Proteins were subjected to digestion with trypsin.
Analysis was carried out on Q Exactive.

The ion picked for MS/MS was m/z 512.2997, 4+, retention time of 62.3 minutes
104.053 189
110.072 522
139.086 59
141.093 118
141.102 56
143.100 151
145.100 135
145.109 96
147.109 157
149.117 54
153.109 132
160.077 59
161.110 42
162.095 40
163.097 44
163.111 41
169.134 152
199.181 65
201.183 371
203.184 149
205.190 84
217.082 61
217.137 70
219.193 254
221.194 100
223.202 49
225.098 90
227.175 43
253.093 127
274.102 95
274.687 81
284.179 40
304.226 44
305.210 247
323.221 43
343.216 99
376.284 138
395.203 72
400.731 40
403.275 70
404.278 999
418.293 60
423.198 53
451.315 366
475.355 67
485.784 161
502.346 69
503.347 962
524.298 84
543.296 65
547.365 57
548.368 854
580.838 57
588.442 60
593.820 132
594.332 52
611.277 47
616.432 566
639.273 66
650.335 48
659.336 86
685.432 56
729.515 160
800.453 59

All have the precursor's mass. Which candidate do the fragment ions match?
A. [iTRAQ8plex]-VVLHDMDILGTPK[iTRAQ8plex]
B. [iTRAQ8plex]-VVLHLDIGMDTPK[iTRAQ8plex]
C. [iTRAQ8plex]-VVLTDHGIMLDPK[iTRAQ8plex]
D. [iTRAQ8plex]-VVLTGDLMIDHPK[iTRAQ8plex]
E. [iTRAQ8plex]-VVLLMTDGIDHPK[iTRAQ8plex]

Best fit: E
b and y ions with a match: 6 for A, 6 for B, 6 for C, 10 for D and 15 for E.

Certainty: confident, 99%
Peak labels:
451.32 y1
548.37 y2
274.69 y2++
685.43 y3
343.22 y3++
800.45 y4
400.73 y4++
485.78 y6++
543.30 y7++
593.82 y8++
659.34 y9++
404.28 b1
503.35 b2
616.43 b3
729.52 b4
650.34 y9-H2O++
376.28 a1
475.36 a2
199.18 internal LL-CO
217.08 internal TD
225.10 internal DH-CO
227.18 internal LL
253.09 internal DH
274.10 internal TDG
423.20 internal GIDH
104.05 M immonium
110.07 H immonium
305.21 whole tag